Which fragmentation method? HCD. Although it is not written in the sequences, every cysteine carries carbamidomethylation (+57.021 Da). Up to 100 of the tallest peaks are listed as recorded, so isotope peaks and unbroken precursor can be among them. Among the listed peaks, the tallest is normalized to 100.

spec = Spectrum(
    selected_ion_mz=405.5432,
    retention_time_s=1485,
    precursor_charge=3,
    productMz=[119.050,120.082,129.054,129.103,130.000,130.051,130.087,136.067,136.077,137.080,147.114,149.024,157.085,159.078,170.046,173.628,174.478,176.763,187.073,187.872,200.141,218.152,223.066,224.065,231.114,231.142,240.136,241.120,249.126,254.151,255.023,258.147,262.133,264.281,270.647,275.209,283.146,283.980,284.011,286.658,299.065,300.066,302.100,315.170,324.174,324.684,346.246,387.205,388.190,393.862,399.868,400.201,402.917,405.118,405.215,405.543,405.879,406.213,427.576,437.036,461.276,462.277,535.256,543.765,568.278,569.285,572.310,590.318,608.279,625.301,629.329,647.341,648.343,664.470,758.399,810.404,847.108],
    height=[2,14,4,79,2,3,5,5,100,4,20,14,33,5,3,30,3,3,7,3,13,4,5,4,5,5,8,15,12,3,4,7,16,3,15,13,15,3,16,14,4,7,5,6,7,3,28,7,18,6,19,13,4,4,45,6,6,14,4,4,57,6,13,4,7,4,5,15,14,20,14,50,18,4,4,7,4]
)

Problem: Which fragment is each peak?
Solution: y1 (147.11), y2 (275.21), y3 (346.25), y3 2+ (173.63), y4 (461.28), y4 2+ (231.14), y5 (590.32), y6 (647.34), y6 2+ (324.17), y7 (810.40), y9 2+ (543.77), b2 (258.15), b4 (568.28), b5 (625.30), y1-H2O (129.10), y1-NH3 (130.09), y5-H2O (572.31), y5-H2O 2+ (286.66), y6-H2O (629.33), y6-H2O 2+ (315.17), y9-NH3 2+ (535.26), b2-H2O (240.14), b2-NH3 (241.12), b3-H2O (387.21), b3-NH3 (388.19), b5-NH3 (608.28), precursor-NH3 3+ (399.87), precursor 3+ (405.54), int(GE-CO) (159.08), int(GE) (187.07), int(AK) (200.14), int(GED) (302.10), immonium F (120.08), immonium Y (136.08), immonium Y iso1 (137.08), precursor-NH3 3+ iso1 (400.20), precursor 3+ iso1 (405.88), y4 iso1 (462.28), b4 iso1 (569.29), y6 iso1 (648.34)

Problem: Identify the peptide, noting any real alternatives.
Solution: KEFYGEDAKK
Confidence in the match: 0.99